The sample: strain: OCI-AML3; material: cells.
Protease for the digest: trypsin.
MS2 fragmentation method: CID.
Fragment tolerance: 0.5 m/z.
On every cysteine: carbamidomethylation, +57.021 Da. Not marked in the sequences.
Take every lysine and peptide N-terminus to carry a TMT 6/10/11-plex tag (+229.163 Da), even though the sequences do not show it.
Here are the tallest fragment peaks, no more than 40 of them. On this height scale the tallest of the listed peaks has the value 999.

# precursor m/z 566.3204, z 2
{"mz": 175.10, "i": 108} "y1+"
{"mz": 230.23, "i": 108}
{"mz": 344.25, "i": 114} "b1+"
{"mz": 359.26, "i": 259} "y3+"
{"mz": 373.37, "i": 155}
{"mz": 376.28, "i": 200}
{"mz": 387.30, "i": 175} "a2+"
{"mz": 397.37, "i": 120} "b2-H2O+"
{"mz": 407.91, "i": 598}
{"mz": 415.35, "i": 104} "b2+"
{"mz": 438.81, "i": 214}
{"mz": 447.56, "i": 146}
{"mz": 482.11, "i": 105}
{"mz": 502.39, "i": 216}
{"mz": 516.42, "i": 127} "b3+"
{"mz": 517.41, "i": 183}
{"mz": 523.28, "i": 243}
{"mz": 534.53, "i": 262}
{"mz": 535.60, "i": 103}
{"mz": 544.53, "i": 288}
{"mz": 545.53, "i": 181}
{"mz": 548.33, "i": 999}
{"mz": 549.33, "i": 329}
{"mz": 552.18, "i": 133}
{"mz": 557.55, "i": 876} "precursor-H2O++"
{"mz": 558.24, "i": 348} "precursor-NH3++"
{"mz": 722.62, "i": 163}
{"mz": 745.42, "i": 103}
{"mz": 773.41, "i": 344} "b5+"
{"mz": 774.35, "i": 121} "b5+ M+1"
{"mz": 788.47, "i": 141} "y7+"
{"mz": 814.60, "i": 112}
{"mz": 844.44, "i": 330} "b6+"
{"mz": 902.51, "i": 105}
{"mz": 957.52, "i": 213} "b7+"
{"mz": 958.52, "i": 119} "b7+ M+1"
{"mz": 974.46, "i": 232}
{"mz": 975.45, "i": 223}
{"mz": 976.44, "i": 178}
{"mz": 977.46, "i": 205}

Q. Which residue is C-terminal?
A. Residue: arginine (R).

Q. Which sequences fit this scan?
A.
- NATQEALR (prob. 99%)

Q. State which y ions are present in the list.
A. y1, y3 and y7.

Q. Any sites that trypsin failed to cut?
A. Missed cleavages: none.

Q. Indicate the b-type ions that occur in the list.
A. b1, b2, b3, b5, b6 and b7.

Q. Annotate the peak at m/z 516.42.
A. At m/z 516.42 the ion is b3+, which denotes the first 3 residues (NAT), charge 1+.